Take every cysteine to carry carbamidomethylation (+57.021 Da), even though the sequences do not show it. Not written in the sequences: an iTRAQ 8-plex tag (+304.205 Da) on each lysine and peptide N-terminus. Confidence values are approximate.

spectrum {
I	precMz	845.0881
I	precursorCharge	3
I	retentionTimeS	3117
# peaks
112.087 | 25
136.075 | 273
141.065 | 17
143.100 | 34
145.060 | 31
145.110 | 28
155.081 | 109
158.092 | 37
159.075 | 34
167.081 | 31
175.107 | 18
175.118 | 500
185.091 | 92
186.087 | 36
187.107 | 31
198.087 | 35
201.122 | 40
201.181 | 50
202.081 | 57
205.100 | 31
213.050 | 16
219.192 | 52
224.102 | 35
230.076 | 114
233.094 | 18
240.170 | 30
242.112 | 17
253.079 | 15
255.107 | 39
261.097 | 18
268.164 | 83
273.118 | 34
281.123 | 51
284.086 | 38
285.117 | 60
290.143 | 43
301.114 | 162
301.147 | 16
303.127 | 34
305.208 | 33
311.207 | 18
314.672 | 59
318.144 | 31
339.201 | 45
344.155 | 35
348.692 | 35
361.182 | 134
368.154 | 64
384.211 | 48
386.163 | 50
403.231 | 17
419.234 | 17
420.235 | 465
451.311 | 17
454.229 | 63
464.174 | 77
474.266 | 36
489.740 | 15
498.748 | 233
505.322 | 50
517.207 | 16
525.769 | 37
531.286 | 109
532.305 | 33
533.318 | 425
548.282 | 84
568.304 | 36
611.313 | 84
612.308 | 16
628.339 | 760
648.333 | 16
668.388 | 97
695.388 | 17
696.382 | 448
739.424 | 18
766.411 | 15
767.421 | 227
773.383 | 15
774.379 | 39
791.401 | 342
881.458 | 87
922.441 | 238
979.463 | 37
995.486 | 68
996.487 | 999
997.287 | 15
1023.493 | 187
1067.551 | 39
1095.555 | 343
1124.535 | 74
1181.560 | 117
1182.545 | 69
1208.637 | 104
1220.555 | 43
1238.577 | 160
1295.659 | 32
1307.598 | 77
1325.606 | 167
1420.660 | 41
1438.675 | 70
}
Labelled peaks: 175.118 (y(1)), 290.143 (y(2)), 361.182 (y(3)), 474.266 (y(4)), 531.286 (y(5)), 628.339 (y(6)), 314.672 (y(6) 2+), 791.401 (y(7)), 922.441 (y(8)), 1023.493 (y(9)), 1124.535 (y(10)), 1181.560 (y(11)), 1238.577 (y(12)), 1325.606 (y(13)), 1438.675 (y(14)), 420.235 (b(1)), 533.318 (b(2)), 696.382 (b(3)), 767.421 (b(4)), 881.458 (b(5)), 996.487 (b(6)), 1095.555 (b(7)), 1208.637 (b(8)), 1295.659 (b(9)), 158.092 (y(1)-NH3), 273.118 (y(2)-NH3), 344.155 (y(3)-NH3), 611.313 (y(6)-NH3), 773.383 (y(7)-H2O), 774.379 (y(7)-NH3), 1220.555 (y(12)-H2O), 1307.598 (y(13)-H2O), 979.463 (b(6)-NH3), 505.322 (a(2)), 668.388 (a(3)), 739.424 (a(4)), 141.065 (GT-H2O internal), 145.060 (SG internal), 155.081 (PG internal), 159.075 (GT internal), 186.087 (AN internal), 201.122 (LS internal), 202.081 (SGG internal), 205.100 (TM-CO internal), 230.076 (NN(deam) internal), 233.094 (TM internal), 268.164 (PGI internal), 301.114 (ANN(deam) internal), 303.127 (SGGT internal), 318.144 (YPG internal), 339.201 (PGIA internal), 454.229 (PGIAD internal), 464.174 (YANN(deam) internal), 112.087 (imm(R-NH3)), 136.075 (imm(Y)), 305.208 (intact tag)
Sequences that fit: {"DLYANN(deam)VLSGGTTMYPGIADR": "near certain, 98%"}
Modifications: deamidation on N6; Elemental formula: C103[13C]7H173N28[15N]O37S; Theoretical neutral mass: 2532.2473 Da; Error: -1.9 ppm; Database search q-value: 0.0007; Order not shown by the fragments: none

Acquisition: The protease here was trypsin. Which instrument? Q Exactive.